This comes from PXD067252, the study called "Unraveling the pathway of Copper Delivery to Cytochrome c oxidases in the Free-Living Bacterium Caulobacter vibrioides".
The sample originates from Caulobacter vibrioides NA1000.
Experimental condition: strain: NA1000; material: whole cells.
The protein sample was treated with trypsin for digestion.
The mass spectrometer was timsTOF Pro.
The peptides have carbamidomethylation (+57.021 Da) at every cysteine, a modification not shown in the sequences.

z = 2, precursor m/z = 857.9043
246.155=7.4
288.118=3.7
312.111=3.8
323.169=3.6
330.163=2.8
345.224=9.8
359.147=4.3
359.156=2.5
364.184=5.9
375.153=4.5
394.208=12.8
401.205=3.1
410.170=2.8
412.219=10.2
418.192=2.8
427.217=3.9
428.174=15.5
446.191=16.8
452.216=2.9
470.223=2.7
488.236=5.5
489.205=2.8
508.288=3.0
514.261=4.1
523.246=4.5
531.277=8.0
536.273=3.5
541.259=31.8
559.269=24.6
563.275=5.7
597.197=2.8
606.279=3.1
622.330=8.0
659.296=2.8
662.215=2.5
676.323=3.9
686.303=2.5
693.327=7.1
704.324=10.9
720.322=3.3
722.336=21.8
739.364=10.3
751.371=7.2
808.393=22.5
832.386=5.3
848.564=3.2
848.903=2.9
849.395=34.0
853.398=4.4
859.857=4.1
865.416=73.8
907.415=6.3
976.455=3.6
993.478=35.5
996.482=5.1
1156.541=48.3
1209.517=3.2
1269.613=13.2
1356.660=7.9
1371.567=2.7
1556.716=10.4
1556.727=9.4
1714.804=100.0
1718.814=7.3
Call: ASAESLYQGGENYVAR (firm, 99%)
Modifications: none | Elemental formula: C73H111N21O27 | Explained intensity: 79% | Backbone bonds with an ion: 12 of 15 | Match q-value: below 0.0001 | From protein: OAR protein (CCNA_00974, A0A0H3C6X0) | Protein positions: 396-411 | Species: Caulobacter vibrioides | Residues the ladder does not order: A1-S2, A3-E4, A15-R16
Peak identities:
m/z 246.155: y(2)
m/z 288.118: internal SAE
m/z 330.163: internal ESL
m/z 345.224: y(3)
m/z 359.156: b(4)
m/z 364.184: internal SLY
m/z 375.153: internal SAES
m/z 401.205: internal AESL
m/z 418.192: a(5)
m/z 428.174: b(5)-H2O
m/z 446.191: b(5)
m/z 488.236: y(9)-H2O²⁺
m/z 508.288: y(4)
m/z 531.277: a(6)
m/z 541.259: b(6)-H2O
m/z 559.269: b(6)
m/z 622.330: y(5)
m/z 704.324: b(7)-H2O
m/z 722.336: b(7)
m/z 751.371: y(6)
m/z 808.393: y(7)
m/z 832.386: b(8)-H2O
m/z 848.903: p-H2O²⁺
m/z 849.395: p-NH3²⁺
m/z 865.416: y(8)
m/z 907.415: b(9)
m/z 976.455: y(9)-NH3
m/z 993.478: y(9)
m/z 1156.541: y(10)
m/z 1269.613: y(11)
m/z 1356.660: y(12)
m/z 1556.727: y(14)
m/z 1714.804: p